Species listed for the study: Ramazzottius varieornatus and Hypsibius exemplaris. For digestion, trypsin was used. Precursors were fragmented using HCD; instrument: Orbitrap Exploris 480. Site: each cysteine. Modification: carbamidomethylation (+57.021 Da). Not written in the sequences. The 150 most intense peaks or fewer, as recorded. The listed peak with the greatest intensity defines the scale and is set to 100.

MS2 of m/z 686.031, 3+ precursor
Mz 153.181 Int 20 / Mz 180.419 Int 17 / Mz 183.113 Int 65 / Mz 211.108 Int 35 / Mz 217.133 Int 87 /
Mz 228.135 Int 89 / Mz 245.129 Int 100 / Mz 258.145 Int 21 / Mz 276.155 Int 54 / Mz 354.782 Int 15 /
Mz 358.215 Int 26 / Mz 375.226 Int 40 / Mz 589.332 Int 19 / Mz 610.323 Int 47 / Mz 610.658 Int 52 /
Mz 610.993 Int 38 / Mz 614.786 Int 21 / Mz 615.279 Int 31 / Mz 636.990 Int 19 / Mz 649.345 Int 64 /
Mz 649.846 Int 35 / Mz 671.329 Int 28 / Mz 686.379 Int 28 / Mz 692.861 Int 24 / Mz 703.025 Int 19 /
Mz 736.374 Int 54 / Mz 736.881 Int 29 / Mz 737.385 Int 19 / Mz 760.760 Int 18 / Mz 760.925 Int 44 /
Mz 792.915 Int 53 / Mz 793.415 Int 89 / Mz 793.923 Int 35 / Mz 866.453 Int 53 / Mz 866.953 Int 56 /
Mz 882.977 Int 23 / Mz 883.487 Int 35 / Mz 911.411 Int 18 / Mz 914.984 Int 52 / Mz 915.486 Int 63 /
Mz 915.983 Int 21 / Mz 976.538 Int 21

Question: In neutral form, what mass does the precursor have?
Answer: The m/z less the proton mass (1.00728), all multiplied by 3, is 2055.071 Da.

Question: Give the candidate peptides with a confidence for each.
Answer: INPFLSSPSHM(+15.99)EVILVEK (99%)

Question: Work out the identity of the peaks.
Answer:
* 211.108 = b2-NH3
* 217.133 = PF-CO internal
* 228.135 = b2
* 245.129 = PF internal
* 258.145 = y2-H2O
* 276.155 = y2
* 358.215 = PFL internal
* 375.226 = y3
* 610.323 = y16^3+
* 610.658 = y16^3+ 13C
* 610.993 = y16^3+ 13C2
* 649.345 = y11^2+
* 649.846 = y11^2+ 13C
* 692.861 = y12^2+
* 736.374 = y13^2+
* 736.881 = y13^2+ 13C
* 737.385 = y13^2+ 13C2
* 760.925 = y14-CH4SO^2+
* 792.915 = y14^2+
* 793.415 = y14^2+ 13C
* 793.923 = y14^2+ 13C2
* 866.453 = y15^2+
* 866.953 = y15^2+ 13C
* 882.977 = y16-CH4SO^2+
* 914.984 = y16^2+
* 915.486 = y16^2+ 13C
* 915.983 = y16^2+ 13C2
* 976.538 = y8